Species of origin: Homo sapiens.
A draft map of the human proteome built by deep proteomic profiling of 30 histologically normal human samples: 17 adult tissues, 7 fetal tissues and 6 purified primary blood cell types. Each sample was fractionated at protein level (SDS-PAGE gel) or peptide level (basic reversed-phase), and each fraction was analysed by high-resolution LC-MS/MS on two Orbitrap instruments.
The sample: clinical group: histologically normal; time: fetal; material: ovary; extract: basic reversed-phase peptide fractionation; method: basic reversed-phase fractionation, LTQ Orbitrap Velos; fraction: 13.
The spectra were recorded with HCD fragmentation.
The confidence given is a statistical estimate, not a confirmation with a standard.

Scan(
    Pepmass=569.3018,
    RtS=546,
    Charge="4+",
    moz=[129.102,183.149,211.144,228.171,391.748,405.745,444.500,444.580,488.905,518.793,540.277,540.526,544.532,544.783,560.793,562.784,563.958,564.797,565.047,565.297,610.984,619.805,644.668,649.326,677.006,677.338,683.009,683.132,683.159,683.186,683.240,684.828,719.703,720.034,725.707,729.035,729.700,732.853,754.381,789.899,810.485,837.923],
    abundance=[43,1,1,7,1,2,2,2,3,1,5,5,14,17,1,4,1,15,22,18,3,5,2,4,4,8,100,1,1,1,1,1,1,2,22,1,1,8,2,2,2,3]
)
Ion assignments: 562.784 -> y9++, 619.805 -> y10++ +N, 732.853 -> y12++ +PE, 488.905 -> y12+++, 837.923 -> y14++ +PL, 610.984 -> y15+++ +R, 649.326 -> y16+++ +D, 683.009 -> y17+++ +T, 725.707 -> y18+++ +K, 544.532 -> y18++++, 228.171 -> b2 +VK, 810.485 -> b7, 405.745 -> b7++, 518.793 -> b9++ +PE, 211.144 -> b2-NH3, 564.797 -> precursor-H2O++++, 565.047 -> precursor-NH3++++, 544.783 -> y18++++ isotope, 565.297 -> precursor-NH3++++ isotope
Proposed peptide: VKTDRPLPENPYHSRPRPD 0.90
Theoretical neutral mass: 2273.1665 Da
Precursor error: +5.1 ppm
Intensity explained: 73%
Bond coverage: 8 of 18
Species: Homo sapiens
Precursor neutral mass: 2273.178 Da